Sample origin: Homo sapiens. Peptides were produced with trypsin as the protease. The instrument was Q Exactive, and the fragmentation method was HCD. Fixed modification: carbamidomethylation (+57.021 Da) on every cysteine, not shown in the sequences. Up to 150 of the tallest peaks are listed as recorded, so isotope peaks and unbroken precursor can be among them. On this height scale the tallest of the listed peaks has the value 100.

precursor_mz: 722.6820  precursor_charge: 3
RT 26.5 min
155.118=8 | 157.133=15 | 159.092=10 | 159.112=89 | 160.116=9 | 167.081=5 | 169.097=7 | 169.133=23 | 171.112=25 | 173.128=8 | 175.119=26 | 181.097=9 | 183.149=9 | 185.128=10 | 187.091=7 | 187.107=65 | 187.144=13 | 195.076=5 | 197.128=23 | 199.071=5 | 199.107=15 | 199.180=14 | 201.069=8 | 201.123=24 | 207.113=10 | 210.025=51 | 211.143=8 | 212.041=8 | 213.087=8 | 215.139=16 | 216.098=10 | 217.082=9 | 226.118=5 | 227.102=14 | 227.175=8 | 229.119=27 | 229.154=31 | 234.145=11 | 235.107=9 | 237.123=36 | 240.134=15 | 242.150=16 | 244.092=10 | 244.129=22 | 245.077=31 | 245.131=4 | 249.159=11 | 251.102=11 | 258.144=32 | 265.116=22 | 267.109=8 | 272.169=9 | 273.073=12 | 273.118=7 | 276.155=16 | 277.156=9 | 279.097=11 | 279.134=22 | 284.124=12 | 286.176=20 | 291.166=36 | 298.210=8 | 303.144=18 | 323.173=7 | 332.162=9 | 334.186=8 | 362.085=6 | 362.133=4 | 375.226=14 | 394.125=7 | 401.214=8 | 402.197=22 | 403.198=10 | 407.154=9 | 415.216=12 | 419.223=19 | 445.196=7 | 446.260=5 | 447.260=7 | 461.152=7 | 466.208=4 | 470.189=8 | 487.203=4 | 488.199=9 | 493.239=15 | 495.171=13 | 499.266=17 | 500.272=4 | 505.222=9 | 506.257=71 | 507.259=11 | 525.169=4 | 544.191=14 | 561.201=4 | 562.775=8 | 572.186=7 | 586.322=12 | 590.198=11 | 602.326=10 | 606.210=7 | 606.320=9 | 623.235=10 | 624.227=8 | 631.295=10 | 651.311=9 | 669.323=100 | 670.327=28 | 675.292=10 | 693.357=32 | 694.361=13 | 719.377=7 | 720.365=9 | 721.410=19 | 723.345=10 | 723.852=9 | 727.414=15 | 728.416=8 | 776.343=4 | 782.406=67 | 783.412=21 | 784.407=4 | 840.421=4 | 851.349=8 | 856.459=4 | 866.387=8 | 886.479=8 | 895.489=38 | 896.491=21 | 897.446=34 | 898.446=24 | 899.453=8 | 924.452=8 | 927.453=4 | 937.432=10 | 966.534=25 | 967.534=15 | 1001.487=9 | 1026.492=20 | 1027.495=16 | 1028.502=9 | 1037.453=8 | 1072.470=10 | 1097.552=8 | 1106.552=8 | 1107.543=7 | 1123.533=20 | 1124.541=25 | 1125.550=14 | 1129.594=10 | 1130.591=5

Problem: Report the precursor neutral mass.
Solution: First m/z − 1.00728, then × 3: 2165.024 Da.

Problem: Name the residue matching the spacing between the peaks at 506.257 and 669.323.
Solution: The residue mass of tyrosine (Y) is 163.063, which matches the gap of 163.066.

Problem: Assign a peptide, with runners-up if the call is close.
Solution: SVVETDYDQYALLYSQGSK
ID confidence: 99%

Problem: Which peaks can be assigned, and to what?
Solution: a2 at 159.112; a2 iso1 at 160.116; b2-H2O at 169.097; b2 at 187.107; y2 at 234.145; int SQG at 273.118; b3 at 286.176; y3 at 291.166; int ALL at 298.210; int DYD at 394.125; y4-H2O at 401.214; y4-NH3 at 402.197; y4-NH3 iso1 at 403.198; int YDQ at 407.154; b4 at 415.216; y4 at 419.223; int VETD at 445.196; int TDYD at 495.171; y5 at 506.257; y5 iso1 at 507.259; b6 at 631.295; y6-H2O at 651.311; y6 at 669.323; y6 iso1 at 670.327; b7-H2O at 776.343; y7 at 782.406; y7 iso1 at 783.412; y8 at 895.489; y8 iso1 at 896.491; y9 at 966.534; y9 iso1 at 967.534; b9 at 1037.453; y10 at 1129.594; y10 iso1 at 1130.591

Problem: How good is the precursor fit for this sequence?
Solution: The theoretical m/z is 722.6794, which gives an error of +3.6 ppm.

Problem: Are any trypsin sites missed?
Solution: No missed cleavages.

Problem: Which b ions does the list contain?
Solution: b2, b3, b4, b6 and b9.